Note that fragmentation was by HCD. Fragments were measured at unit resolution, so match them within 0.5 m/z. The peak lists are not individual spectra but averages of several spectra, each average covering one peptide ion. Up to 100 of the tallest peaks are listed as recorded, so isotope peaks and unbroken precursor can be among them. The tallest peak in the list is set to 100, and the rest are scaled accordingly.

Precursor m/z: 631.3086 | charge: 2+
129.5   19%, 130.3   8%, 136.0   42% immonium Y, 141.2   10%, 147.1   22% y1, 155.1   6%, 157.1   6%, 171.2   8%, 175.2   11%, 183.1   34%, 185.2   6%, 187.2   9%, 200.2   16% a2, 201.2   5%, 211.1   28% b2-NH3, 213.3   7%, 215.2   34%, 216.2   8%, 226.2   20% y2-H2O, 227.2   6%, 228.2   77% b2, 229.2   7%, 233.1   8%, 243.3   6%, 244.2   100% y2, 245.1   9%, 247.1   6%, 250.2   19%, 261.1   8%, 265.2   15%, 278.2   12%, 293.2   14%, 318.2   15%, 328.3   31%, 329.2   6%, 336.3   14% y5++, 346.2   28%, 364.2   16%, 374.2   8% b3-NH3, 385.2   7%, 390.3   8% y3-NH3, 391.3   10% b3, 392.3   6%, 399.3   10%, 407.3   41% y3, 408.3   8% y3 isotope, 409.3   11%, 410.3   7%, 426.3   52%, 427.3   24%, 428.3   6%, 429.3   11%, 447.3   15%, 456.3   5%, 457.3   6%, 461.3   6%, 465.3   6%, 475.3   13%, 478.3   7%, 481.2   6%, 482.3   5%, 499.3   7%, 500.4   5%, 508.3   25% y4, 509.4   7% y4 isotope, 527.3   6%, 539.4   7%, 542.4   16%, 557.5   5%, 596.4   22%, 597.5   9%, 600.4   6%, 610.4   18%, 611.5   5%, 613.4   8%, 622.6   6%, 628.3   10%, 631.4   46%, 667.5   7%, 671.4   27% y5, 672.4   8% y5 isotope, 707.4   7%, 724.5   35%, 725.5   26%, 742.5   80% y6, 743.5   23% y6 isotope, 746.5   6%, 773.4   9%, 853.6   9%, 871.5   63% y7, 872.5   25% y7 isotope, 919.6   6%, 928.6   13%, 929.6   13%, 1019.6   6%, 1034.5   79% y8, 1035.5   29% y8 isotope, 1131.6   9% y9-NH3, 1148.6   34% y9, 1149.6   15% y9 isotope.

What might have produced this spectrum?
INYEAYTYPK (prob. 99%)

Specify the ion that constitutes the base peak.
The peak at m/z 244.2 belongs to y2, i.e. the last 2 residues (PK), charge 1+.

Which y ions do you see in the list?
y1, y2, y3, y4, y5, y6, y7, y8 and y9.

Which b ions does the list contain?
b2 and b3.

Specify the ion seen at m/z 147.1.
It is y1 at m/z 147.1: the last residue (K), charge 1+.